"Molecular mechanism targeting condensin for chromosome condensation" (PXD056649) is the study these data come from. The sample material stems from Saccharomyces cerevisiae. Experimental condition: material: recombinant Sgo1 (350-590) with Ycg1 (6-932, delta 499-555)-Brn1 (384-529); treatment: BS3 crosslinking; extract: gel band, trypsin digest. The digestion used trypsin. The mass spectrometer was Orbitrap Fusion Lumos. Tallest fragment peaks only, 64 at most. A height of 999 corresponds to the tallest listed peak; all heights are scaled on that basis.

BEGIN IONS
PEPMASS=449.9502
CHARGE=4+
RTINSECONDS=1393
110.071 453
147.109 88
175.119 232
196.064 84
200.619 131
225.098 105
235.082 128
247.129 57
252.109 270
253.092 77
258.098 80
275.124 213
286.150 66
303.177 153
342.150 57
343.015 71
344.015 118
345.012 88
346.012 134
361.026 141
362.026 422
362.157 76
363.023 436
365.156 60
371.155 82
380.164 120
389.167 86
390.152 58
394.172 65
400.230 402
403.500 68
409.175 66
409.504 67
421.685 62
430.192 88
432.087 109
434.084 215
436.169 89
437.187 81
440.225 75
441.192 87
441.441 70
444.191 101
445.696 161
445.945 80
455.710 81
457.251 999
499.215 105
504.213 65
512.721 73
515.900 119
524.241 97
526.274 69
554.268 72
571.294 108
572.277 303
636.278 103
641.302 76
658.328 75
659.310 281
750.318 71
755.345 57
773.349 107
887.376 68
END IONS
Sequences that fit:
1. NHHHSHHHNSN[+0.9840]GPQR [98%]
Mods: deamidation on N11 | Calculated mass: 1795.7748 Da | Error: -1.7 ppm | Intensity explained: 64% | From protein: RNA-binding protein SRO9 (SRO9, P25567) | Precursor neutral mass: 1795.772 Da | Residues whose order the peaks leave open: N1-H2, S5-H6
Marked peaks: 457.251 is y4+, 110.071 is imm H, 400.230 is y3+, 572.277 is y5+, 659.310 is y6+, 252.109 is b2+, 175.119 is y1+, 275.124 is int HH, 445.696 is p-NH3++++, 303.177 is y2+, 200.619 is y3++, 235.082 is b2-NH3+, 380.164 is b9+++, 515.900 is y13+++, 773.349 is y7+, 499.215 is int HHHS, 225.098 is int HS, 636.278 is y11++, 444.191 is b7++, 524.241 is y9++, 389.167 is b3+, 371.155 is b3-H2O+, 455.710 is y8++, 445.945 is p-NH3++++ iso1, 641.302 is y6-H2O+, 362.157 is int HHS, 440.225 is y4-NH3+, 512.721 is b8++, 750.318 is b6+, 887.376 is b7+, 409.175 is b10+++, 286.150 is y2-NH3+, 504.213 is b8-NH3++, 342.150 is b8+++, 755.345 is y7-H2O+, 247.129 is int HH-CO